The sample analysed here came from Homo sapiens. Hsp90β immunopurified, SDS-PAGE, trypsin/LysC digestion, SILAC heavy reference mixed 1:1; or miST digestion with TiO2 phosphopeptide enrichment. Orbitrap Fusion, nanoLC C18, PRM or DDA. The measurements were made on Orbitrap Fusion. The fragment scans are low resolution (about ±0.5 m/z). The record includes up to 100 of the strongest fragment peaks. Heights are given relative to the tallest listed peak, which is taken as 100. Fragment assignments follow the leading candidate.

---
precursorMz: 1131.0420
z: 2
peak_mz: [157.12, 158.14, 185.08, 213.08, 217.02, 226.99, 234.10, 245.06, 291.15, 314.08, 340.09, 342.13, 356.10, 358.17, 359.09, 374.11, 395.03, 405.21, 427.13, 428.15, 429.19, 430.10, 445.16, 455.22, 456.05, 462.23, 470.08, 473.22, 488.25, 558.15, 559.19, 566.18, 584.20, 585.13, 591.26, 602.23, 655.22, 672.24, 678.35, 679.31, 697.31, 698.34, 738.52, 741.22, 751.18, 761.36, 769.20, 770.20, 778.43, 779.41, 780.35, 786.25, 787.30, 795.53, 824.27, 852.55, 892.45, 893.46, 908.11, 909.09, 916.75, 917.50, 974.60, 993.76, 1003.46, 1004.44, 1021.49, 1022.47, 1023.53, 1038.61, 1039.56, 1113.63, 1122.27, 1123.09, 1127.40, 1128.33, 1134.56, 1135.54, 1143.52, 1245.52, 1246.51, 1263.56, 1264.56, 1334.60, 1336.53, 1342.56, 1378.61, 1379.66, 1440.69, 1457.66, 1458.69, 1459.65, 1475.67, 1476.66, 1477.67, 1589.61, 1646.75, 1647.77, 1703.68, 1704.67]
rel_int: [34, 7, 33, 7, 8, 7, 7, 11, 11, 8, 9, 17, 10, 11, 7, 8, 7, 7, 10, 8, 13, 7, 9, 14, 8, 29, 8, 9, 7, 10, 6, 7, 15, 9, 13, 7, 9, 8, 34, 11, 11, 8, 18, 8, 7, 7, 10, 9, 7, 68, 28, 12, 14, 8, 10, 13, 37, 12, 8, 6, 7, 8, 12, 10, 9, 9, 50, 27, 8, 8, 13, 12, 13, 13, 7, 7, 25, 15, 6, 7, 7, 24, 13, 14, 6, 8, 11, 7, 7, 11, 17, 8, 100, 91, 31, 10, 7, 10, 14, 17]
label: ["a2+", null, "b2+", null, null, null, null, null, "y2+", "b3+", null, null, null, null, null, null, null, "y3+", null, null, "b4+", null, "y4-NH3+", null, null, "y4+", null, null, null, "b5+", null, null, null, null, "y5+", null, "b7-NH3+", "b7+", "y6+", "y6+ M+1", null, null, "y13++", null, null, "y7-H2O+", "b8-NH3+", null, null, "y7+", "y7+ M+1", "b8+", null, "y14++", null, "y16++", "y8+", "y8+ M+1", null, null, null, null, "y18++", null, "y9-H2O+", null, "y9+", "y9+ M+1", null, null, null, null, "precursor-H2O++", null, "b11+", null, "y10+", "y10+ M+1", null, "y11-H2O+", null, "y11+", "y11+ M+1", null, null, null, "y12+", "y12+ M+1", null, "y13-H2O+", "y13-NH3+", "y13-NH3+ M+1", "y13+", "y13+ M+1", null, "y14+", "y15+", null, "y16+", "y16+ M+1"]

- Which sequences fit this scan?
  AIEDEGGNPDEIEITSEGNK(+8)K(+8) (confidence 99%)

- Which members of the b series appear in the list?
  b2, b3, b4, b5, b7, b8 and b11.

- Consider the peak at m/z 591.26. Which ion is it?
  Ion: y5+. m/z: 591.26. Corresponds to the last 5 residues (EGNKK), charge 1+.